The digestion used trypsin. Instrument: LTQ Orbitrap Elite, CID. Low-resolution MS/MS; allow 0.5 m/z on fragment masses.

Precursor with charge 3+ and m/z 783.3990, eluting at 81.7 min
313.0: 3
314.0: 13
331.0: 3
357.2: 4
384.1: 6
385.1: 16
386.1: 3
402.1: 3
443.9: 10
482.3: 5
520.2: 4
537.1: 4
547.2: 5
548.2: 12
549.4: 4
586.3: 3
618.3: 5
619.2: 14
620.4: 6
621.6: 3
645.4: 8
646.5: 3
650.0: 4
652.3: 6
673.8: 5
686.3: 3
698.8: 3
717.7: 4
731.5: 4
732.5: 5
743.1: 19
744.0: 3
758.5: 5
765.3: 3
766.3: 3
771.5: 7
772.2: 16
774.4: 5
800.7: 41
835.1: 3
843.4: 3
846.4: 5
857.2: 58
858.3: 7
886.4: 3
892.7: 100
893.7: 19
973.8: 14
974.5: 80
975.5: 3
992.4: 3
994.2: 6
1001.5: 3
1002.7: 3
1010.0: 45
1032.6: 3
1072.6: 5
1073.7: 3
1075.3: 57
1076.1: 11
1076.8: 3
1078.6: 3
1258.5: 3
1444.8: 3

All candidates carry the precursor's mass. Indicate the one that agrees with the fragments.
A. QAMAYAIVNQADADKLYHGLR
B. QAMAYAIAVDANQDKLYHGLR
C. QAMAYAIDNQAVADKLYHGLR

C
Matched b and y ions stand at 18 for A, 16 for B and 21 for C.

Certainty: very high, 99%
Peak assignments: 313.0 b3-H2O, 314.0 b3-NH3, 331.0 b3, 384.1 b4-H2O, 385.1 b4-NH3, 386.1 b4-NH3 isotope, 402.1 b4, 443.9 y7(2+), 482.3 y4, 547.2 b5-H2O, 548.2 b5-NH3, 549.4 b5-NH3 isotope, 586.3 y10(2+), 618.3 b6-H2O, 619.2 b6-NH3, 620.4 b6-NH3 isotope, 645.4 y5, 646.5 y5 isotope, 743.1 y13(2+), 758.5 y6, 800.7 y14(2+), 846.4 b8-H2O, 857.2 y15(2+), 886.4 y7, 892.7 y16(2+), 973.8 y17(2+), 1001.5 y8, 1010.0 y18(2+), 1072.6 y9, 1073.7 y9 isotope, 1075.3 y19(2+), 1258.5 b12-H2O